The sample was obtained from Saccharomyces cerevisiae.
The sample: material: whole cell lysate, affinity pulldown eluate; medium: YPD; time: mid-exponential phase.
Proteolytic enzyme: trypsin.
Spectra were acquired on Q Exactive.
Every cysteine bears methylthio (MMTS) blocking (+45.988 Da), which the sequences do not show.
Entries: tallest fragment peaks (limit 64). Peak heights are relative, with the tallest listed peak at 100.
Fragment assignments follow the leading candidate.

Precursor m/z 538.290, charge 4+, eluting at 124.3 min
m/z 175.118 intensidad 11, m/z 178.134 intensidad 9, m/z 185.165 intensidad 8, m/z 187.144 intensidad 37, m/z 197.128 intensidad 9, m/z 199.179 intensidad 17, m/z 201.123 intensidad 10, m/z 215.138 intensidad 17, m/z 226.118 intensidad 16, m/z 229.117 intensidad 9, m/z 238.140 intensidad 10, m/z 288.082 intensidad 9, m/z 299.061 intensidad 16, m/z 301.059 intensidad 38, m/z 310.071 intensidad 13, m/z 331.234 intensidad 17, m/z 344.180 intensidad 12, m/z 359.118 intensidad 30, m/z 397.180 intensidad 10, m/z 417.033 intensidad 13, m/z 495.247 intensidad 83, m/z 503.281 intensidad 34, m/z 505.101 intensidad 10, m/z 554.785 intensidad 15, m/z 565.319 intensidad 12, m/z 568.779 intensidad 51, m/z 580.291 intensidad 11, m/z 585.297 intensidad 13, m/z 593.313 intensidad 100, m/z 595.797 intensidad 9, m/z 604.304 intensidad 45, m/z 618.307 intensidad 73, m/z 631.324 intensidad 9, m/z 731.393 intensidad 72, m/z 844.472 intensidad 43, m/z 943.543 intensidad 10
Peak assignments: 331.234 y3 | 503.281 y5 | 618.307 y6 | 731.393 y7 | 844.472 y8 | 943.543 y9 | 593.313 b5 | 495.247 b9++ | 568.779 b10++ | 604.304 b11++ | 565.319 a5 | 201.123 int ID-CO | 226.118 int PQ | 229.117 int ID | 288.082 int DGD | 359.118 int DGDA | 397.180 int PQGN
Hits:
#1 REHGLPQGNFAVIIDGDALK (prob. 90%)
Calculated monoisotopic mass: 2149.1280 Da | Matched intensity: 69% | Cleavages seen: 9 of 19 | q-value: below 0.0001 | Organism: Saccharomyces cerevisiae | Order not shown by the fragments: R1-L5, P6-N9, G16-D17, A18-K20